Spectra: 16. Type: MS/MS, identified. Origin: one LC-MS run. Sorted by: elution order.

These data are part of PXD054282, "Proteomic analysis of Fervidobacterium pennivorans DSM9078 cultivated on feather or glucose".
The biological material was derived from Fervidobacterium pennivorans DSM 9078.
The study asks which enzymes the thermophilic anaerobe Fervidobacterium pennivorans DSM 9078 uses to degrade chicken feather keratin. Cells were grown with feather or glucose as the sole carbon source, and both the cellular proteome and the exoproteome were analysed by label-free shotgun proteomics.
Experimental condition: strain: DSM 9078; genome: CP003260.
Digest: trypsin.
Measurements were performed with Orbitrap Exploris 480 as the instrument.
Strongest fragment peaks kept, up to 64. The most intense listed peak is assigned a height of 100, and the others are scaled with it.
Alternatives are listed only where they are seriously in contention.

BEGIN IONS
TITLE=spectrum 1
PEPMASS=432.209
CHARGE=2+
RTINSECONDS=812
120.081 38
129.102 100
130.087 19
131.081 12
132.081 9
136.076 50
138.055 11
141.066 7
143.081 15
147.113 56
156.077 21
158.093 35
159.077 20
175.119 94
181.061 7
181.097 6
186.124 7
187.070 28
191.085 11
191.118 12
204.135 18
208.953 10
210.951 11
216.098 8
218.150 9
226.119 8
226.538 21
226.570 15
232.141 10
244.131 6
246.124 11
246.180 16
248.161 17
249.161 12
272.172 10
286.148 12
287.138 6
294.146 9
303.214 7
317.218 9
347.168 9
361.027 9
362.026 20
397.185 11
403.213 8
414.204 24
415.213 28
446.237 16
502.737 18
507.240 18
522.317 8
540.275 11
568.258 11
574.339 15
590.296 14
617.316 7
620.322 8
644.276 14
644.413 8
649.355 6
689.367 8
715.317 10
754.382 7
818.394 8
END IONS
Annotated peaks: 129.102 (y1-H2O) | 147.113 (y1) | 414.204 (b4) | 130.087 (y1-NH3) | 507.240 (y5) | 248.161 (y2) | 216.098 (a2) | 620.322 (y6)
Match: ENLGSDTK
Estimated confidence: fairly confident, 90%
Precursor neutral mass: 862.403 Da

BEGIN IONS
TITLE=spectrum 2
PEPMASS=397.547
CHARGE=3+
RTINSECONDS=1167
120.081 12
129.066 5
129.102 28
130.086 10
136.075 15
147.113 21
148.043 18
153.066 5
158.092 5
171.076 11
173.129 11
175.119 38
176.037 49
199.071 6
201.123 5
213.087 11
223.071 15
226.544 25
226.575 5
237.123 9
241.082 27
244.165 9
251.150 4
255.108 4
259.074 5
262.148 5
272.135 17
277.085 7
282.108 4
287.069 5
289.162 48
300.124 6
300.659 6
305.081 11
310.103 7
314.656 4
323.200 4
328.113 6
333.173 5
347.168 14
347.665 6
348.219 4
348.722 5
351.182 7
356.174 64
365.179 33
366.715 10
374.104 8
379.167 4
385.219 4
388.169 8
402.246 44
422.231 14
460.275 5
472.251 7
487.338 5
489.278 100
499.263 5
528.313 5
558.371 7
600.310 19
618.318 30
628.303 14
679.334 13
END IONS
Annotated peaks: 129.102 (y1-H2O) | 147.113 (y1) | 422.231 (y8-H2O^2+) | 366.715 (y7^2+) | 130.086 (y1-NH3) | 199.071 (b2-H2O) | 460.275 (y4) | 323.200 (y6^2+)
Match: ESLESGKALEK
Estimated confidence: fairly confident, 90%
Precursor neutral mass: 1189.619 Da

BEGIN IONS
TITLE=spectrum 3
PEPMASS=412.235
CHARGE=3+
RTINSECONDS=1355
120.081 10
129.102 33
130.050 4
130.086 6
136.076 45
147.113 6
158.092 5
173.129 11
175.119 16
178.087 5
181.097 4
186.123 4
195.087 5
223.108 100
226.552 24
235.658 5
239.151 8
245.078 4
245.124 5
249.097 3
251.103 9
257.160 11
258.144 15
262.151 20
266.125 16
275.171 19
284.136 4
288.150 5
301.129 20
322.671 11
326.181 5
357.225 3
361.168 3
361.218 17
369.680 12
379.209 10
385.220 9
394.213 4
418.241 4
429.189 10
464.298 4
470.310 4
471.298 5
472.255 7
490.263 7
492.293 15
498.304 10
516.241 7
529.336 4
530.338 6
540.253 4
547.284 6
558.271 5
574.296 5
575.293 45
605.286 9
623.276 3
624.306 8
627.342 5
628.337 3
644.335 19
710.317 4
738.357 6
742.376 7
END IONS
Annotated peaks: 129.102 (y1-H2O) | 644.335 (y5) | 492.293 (b5) | 322.671 (y5^2+) | 379.209 (b4) | 547.284 (y4) | 147.113 (y1) | 130.086 (y1-NH3) | 195.087 (b2) | 464.298 (a5) | 418.241 (y3)
Match: HGIALVPEDRK
Estimated confidence: fairly confident, 90%
Precursor neutral mass: 1233.683 Da
Likely co-fragmented peptide: VRELEDEVSR, 3+, precursor 411.21. Ions: 175.119 (y1) | 262.151 (y2) | 361.218 (y3) | 385.220 (b3) | 490.263 (y4) | 498.304 (b4) | 605.286 (y5) | 627.342 (b5) | 742.376 (b6)

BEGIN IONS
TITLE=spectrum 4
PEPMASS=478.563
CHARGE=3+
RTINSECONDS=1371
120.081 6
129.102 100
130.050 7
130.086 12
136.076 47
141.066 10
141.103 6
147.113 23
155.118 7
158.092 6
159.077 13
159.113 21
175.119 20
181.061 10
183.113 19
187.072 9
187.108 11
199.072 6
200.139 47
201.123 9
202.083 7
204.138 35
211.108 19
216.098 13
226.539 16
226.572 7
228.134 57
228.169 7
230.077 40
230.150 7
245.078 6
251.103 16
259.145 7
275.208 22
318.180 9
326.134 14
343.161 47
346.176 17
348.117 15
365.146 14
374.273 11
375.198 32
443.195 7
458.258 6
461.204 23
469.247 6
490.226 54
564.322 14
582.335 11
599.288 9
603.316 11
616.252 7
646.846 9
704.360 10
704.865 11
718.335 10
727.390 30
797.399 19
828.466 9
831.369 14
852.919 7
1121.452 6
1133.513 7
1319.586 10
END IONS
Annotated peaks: 490.226 (y4) | 375.198 (y3) | 175.119 (y1) | 831.369 (b7) | 603.316 (y5) | 718.335 (y6) | 230.150 (b2) | 458.258 (b4) | 158.092 (y1-NH3)
Match: TKEVEEDLDAER
Estimated confidence: fairly confident, 90%
Precursor neutral mass: 1432.667 Da

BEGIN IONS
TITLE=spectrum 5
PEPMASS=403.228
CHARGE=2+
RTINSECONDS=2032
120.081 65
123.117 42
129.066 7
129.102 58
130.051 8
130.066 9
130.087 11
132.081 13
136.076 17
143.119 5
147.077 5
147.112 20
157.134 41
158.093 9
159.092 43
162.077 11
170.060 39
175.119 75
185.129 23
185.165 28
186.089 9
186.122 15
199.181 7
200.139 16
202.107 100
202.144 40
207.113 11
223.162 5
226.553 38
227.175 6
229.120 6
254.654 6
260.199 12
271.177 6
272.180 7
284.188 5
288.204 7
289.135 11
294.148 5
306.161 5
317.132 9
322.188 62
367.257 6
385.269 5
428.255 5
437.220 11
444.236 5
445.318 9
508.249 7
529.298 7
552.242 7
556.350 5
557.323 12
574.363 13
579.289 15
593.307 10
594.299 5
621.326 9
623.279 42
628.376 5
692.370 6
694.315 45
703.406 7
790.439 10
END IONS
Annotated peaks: 129.102 (y1-H2O) | 185.165 (a2) | 147.112 (y1) | 130.087 (y1-NH3) | 593.307 (y5) | 529.298 (y5-CH4SO) | 692.370 (y6) | 294.148 (y2)
Match: LVEVAM[Oxidation]K
Estimated confidence: fairly confident, 90%
Precursor neutral mass: 804.441 Da

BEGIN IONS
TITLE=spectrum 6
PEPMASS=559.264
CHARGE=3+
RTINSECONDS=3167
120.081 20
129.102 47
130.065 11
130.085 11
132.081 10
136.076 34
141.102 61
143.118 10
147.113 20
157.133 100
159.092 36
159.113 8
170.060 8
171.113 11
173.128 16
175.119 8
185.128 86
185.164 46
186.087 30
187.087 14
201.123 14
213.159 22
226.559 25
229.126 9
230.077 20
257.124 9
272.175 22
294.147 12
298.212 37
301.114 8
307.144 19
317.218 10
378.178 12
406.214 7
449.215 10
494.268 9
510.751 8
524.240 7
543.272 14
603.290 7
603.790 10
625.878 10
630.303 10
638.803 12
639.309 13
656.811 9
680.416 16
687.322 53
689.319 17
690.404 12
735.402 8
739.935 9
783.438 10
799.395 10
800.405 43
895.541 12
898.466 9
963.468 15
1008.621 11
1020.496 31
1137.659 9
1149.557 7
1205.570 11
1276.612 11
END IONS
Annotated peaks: 129.102 (y1-H2O) | 159.092 (W immonium) | 136.076 (Y immonium) | 272.175 (a2) | 147.113 (y1) | 120.081 (F immonium) | 294.147 (y2) | 130.085 (y1-NH3) | 799.395 (y6) | 898.466 (y7-CH4SO) | 735.402 (y6-CH4SO) | 524.240 (y4)
Match: LWDNANYFKTEM[Oxidation]K
Estimated confidence: fairly confident, 90%
Precursor neutral mass: 1674.770 Da
Likely co-fragmented peptide: AILVAGGAGYIGSHVC[Carbamidomethyl]K, 3+, precursor 558.30. Ions: 185.128 (b2) | 298.212 (b3) | 307.144 (y2) | 406.214 (y3) | 543.272 (y4) | 630.303 (y5) | 687.322 (y6) | 800.405 (y7) | 963.468 (y8) | 1020.496 (y9) | 1205.570 (y12) | 1276.612 (y13)

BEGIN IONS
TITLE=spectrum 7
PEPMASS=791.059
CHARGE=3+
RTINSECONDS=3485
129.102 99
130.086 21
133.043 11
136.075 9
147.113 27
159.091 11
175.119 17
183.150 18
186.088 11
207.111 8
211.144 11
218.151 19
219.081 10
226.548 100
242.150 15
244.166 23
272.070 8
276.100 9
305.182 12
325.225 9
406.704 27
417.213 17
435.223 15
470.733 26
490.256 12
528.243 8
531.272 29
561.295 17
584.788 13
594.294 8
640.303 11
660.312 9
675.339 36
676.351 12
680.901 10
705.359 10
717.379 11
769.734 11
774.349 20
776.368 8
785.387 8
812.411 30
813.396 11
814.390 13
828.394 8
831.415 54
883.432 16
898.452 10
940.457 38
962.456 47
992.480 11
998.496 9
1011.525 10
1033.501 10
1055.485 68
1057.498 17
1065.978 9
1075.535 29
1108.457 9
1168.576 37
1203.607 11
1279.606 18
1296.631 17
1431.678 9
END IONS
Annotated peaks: 129.102 (y1-H2O) | 1055.485 (y11) | 831.415 (b7) | 962.456 (b8) | 940.457 (y10) | 1168.576 (y12) | 675.339 (y7) | 812.411 (y8) | 1075.535 (b9) | 147.113 (y1) | 406.704 (y8^2+) | 470.733 (y10^2+) | 130.086 (y1-NH3) | 218.151 (y2) | 1279.606 (y13-NH3) | 1296.631 (y13) | 561.295 (y6) | 883.432 (y9) | 242.150 (internal-LQ) | 814.390 (b7-NH3) | 584.788 (y12^2+) | 305.182 (y3) | 490.256 (y5) | 159.091 (W immonium) | 717.379 (b6) | 1203.607 (b10) | 186.088 (internal-AN) | 640.303 (y13-NH3^2+) | 813.396 (b7-H2O) | 705.359 (y14^2+) | 219.081 (internal-M[Oxidation]A) | 325.225 (b3-CH4SO) | 998.496 (b18^2+) | 528.243 (y11^2+) | 785.387 (parent-NH3^3+)
Match: KIM[Oxidation]AWANMLQIDGAHNANASAK
Estimated confidence: confident, 99%
Precursor neutral mass: 2370.155 Da

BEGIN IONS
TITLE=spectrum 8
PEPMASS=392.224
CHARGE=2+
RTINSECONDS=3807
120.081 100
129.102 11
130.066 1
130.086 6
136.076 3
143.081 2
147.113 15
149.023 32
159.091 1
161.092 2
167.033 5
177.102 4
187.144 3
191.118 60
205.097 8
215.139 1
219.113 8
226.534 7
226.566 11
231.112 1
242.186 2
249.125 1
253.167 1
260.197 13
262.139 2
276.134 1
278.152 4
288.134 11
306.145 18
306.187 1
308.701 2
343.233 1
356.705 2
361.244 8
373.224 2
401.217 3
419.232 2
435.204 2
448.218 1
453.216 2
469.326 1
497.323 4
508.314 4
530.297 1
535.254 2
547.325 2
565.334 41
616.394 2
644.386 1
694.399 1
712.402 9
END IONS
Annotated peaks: 120.081 (F immonium) | 191.118 (a2) | 565.334 (y5) | 306.145 (internal-GFT) | 147.113 (y1) | 260.197 (y2) | 288.134 (internal-GFT-H2O) | 129.102 (y1-H2O) | 712.402 (y6) | 361.244 (y3) | 219.113 (b2) | 205.097 (internal-FG) | 130.086 (y1-NH3) | 177.102 (internal-FG-CO) | 508.314 (y4) | 187.144 (internal-TL-CO) | 547.325 (y5-H2O) | 242.186 (y2-H2O) | 356.705 (y6^2+) | 453.216 (internal-FGFT) | 419.232 (internal-GFTL) | 231.112 (internal-FT-H2O) | 276.134 (b3) | 343.233 (y3-H2O) | 249.125 (internal-FT) | 215.139 (internal-TL)
Match: AFGFTLK
Estimated confidence: confident, 99%
Precursor neutral mass: 782.433 Da

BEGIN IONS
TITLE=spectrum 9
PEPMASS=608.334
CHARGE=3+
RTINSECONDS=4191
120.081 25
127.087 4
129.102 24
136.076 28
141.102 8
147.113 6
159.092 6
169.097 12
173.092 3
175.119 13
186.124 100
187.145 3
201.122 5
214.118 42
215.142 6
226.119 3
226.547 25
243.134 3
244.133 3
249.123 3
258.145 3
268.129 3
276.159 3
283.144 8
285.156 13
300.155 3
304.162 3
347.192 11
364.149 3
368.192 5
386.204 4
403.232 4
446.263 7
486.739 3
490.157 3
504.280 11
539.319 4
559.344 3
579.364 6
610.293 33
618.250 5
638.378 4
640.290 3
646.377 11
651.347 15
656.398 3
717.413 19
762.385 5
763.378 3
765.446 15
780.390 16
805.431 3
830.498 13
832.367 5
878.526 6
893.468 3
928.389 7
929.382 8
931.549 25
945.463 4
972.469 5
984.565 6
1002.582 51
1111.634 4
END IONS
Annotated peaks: 136.076 (Y immonium) | 129.102 (y1-H2O) | 765.446 (y5) | 579.364 (y4) | 159.092 (W immonium) | 878.526 (y6) | 147.113 (y1) | 215.142 (b2) | 945.463 (b9) | 187.145 (a2) | 258.145 (b5^2+)
Match: LTKDGGMEIIWYLRK
Estimated confidence: fairly confident, 90%
Precursor neutral mass: 1821.980 Da
Likely co-fragmented peptide: NVATLASLVAEK, 2+, precursor 608.35. Ions: 214.118 (b2) | 276.159 (y2) | 285.156 (b3) | 347.192 (y3) | 386.204 (b4) | 446.263 (y4) | 559.344 (y5) | 646.377 (y6) | 717.413 (y7) | 830.498 (y8) | 931.549 (y9) | 1002.582 (y10)

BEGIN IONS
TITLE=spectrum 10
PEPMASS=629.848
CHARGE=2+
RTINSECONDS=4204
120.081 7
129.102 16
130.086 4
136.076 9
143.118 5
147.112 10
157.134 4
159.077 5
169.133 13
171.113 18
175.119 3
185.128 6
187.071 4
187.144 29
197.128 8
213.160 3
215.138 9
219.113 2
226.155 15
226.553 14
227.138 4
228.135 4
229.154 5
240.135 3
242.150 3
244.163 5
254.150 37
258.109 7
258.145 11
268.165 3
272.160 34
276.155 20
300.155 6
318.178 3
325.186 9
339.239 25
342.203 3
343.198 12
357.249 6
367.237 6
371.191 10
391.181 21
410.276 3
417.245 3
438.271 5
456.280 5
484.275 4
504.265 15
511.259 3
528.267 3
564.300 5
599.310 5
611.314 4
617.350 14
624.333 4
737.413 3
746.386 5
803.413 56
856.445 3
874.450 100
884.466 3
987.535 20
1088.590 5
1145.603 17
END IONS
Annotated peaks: 874.450 (y8) | 803.413 (y7) | 254.150 (b3-H2O) | 272.160 (b3) | 187.144 (internal-TI-CO) | 391.181 (y3) | 987.535 (y9) | 276.155 (y2) | 171.113 (b2) | 1145.603 (y11) | 129.102 (y1-H2O) | 504.265 (y4) | 617.350 (y5) | 343.198 (internal-GTIA) | 258.145 (y2-H2O) | 371.191 (internal-IAGE) | 147.112 (y1) | 215.138 (internal-TI) | 197.128 (internal-TI-H2O) | 258.109 (internal-AGE) | 300.155 (internal-GEL) | 367.237 (b4-H2O) | 185.128 (internal-IA) | 1088.590 (y10) | 159.077 (internal-GT) | 746.386 (y6) | 438.271 (b5-H2O) | 143.118 (a2) | 244.163 (a3) | 564.300 (y11-H2O^2+) | 456.280 (b5) | 157.134 (internal-IA-CO) | 624.333 (b7-H2O) | 130.086 (y1-NH3) | 187.071 (internal-GE) | 242.150 (internal-IAG) | 342.203 (internal-LLD) | 856.445 (y8-H2O) | 737.413 (b8-H2O)
Match: LGTIAGELLDEK
Estimated confidence: confident, 99%
Precursor neutral mass: 1257.681 Da

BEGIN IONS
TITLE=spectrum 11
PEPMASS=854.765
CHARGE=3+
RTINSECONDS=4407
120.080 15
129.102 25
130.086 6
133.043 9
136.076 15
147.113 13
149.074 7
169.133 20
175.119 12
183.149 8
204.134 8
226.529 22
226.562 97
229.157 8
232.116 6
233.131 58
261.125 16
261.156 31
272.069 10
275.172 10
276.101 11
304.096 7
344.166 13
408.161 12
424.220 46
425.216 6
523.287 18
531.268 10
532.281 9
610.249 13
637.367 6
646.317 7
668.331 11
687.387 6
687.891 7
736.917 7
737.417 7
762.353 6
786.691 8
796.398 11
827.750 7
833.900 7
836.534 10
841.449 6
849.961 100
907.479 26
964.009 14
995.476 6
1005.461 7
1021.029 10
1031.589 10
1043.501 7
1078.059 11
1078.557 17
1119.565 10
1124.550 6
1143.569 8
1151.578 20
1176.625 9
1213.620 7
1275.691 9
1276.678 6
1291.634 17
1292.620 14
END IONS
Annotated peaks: 849.961 (y16^2+) | 233.131 (a2) | 424.220 (y4) | 261.156 (y3) | 907.479 (y17^2+) | 129.102 (y1-H2O) | 1151.578 (b20^2+) | 523.287 (y5) | 1078.557 (y20^2+ isotope) | 261.125 (b2) | 136.076 (Y immonium) | 964.009 (y18^2+) | 147.113 (y1) | 344.166 (b3-CH4SO) | 408.161 (b3) | 1078.059 (y20^2+) | 1021.029 (y19^2+) | 1031.589 (y10) | 204.134 (y2) | 737.417 (y14^2+ isotope) | 687.891 (y13^2+ isotope) | 736.917 (y14^2+) | 687.387 (y13^2+) | 841.449 (y16-NH3^2+) | 130.086 (y1-NH3)
Match: M[Oxidation]LM[Oxidation]NNLDPEVARDPANLIVYGGK
Estimated confidence: confident, 99%
Precursor neutral mass: 2561.273 Da

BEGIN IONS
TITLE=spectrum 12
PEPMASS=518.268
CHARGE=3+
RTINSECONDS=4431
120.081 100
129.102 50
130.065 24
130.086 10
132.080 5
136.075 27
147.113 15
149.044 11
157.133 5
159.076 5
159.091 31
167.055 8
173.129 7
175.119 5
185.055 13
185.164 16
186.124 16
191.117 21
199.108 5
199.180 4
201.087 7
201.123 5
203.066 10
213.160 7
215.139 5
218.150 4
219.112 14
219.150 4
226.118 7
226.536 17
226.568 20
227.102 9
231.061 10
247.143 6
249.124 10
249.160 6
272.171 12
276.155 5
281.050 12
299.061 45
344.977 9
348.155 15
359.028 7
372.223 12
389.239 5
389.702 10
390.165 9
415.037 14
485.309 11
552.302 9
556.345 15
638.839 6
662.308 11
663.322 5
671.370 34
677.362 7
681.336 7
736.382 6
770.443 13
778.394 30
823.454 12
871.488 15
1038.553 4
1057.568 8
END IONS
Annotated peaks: 120.081 (F immonium) | 129.102 (y1-H2O) | 778.394 (y6) | 136.075 (Y immonium) | 147.113 (y1) | 662.308 (b6) | 249.124 (b5-H2O^2+) | 389.702 (y6^2+) | 130.086 (y1-NH3) | 203.066 (a2) | 231.061 (b2) | 390.165 (internal-PEY) | 552.302 (y4) | 681.336 (y5) | 389.239 (y3) | 276.155 (y2) | 1038.553 (y8)
Match: DDVGKFLPEYLEK
Estimated confidence: confident, 99%
Precursor neutral mass: 1551.782 Da

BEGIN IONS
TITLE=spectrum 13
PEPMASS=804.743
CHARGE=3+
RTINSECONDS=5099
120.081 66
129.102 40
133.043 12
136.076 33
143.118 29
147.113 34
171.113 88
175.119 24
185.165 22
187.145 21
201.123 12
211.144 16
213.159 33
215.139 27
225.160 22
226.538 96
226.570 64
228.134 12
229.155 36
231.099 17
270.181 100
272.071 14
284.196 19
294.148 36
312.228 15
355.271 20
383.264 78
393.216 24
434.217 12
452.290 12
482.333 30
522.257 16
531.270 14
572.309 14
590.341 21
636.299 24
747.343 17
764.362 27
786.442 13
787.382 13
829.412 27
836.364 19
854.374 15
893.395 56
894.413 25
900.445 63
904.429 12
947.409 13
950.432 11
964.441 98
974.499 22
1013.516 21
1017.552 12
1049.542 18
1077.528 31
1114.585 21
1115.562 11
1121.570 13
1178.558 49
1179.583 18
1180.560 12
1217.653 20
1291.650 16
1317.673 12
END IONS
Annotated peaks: 270.181 (b3) | 964.441 (y8) | 171.113 (b2) | 383.264 (b4) | 120.081 (F immonium) | 900.445 (y8-CH4SO) | 893.395 (y7) | 1178.558 (y10) | 129.102 (y1-H2O) | 294.148 (y2) | 147.113 (y1) | 213.159 (internal-VL) | 1077.528 (y9) | 482.333 (b5) | 143.118 (a2) | 764.362 (y6) | 215.139 (internal-LT) | 393.216 (y3) | 636.299 (y5) | 185.165 (internal-VL-CO) | 974.499 (b11) | 187.145 (internal-LT-CO) | 355.271 (a4) | 284.196 (internal-AVL) | 747.343 (y6-NH3) | 1291.650 (y11) | 522.257 (y4) | 312.228 (internal-VLV) | 947.409 (y8-NH3) | 1121.570 (b12) | 1317.673 (b14-H2O)
Match: VAVLVSSGM[Oxidation]GGFLTLAEQNEVM[Oxidation]K
Estimated confidence: confident, 99%
Precursor neutral mass: 2411.207 Da

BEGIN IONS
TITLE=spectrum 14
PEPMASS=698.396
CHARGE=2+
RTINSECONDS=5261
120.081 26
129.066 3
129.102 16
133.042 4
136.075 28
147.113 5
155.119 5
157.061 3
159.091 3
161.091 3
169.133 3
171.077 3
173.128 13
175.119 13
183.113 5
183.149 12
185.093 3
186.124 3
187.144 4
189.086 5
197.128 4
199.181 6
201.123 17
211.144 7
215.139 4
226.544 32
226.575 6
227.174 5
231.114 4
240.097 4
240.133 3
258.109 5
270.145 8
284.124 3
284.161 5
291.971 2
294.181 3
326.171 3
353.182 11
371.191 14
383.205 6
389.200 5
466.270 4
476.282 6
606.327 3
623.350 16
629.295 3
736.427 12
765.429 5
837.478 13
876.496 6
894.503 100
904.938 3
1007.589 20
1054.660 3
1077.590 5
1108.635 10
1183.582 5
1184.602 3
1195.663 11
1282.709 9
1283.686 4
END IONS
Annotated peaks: 894.503 (y8) | 120.081 (F immonium) | 1007.589 (y9) | 201.123 (b2) | 623.350 (y5) | 371.191 (b4-H2O) | 837.478 (y7) | 173.128 (a2) | 175.119 (y1) | 736.427 (y6) | 1195.663 (y11) | 1108.635 (y10) | 1282.709 (y12) | 270.145 (b3-H2O) | 476.282 (y4) | 876.496 (y8-H2O) | 183.113 (b2-H2O) | 189.086 (internal-ST) | 389.200 (b4) | 197.128 (internal-TI-H2O) | 215.139 (internal-TI) | 187.144 (internal-TI-CO) | 606.327 (y5-NH3) | 171.077 (internal-ST-H2O) | 161.091 (internal-ST-CO)
Match: LSSTIGTIFSTLR
Estimated confidence: confident, 99%
Precursor neutral mass: 1394.777 Da

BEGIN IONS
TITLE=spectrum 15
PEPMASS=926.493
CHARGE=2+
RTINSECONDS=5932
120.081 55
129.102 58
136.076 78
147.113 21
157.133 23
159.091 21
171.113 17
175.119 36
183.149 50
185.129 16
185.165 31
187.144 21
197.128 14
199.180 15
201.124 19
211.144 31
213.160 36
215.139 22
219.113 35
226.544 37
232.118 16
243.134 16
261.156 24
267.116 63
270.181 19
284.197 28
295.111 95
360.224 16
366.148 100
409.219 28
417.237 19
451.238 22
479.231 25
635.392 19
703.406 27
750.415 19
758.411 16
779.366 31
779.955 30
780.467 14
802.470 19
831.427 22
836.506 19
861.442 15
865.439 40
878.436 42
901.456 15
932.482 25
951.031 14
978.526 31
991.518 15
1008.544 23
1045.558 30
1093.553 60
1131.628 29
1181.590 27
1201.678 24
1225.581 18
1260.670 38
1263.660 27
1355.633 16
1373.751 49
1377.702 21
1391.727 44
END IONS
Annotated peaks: 366.148 (b3) | 295.111 (b2) | 136.076 (Y immonium) | 267.116 (a2) | 129.102 (y1-H2O) | 1373.751 (y12) | 1260.670 (y11) | 1131.628 (y10) | 703.406 (y6) | 479.231 (b4) | 261.156 (y2) | 451.238 (a4) | 147.113 (y1) | 802.470 (y7) | 360.224 (y3)
Match: YMAILEDTLVTEIVNK
Estimated confidence: confident, 99%
Precursor neutral mass: 1850.971 Da

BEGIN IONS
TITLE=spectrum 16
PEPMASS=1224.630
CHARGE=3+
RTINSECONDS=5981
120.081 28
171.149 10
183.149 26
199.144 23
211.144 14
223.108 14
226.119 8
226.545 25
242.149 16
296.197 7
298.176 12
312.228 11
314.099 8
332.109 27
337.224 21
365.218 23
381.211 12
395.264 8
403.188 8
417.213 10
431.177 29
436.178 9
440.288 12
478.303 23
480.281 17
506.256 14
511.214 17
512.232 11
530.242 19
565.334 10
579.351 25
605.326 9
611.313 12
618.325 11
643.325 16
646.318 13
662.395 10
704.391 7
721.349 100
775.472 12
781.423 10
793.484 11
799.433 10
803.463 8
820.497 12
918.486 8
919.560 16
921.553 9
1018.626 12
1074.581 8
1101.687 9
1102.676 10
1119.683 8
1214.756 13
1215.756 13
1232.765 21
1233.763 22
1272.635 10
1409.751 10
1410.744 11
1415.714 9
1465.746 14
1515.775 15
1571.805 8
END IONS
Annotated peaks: 431.177 (b4) | 332.109 (b3) | 530.242 (b5) | 643.325 (b6) | 1465.746 (y28^2+) | 506.256 (y5) | 512.232 (b5-H2O) | 312.228 (internal-VVL) | 1272.635 (b13) | 605.326 (y6) | 314.099 (b3-H2O) | 1571.805 (y30^2+) | 803.463 (y8) | 1074.581 (y11) | 918.486 (y9) | 704.391 (y7)
Match: DTDVVLVTDAVSGLLAEPLKMDEWGVDVVVSGSQK
Estimated confidence: fairly confident, 90%
Precursor neutral mass: 3670.868 Da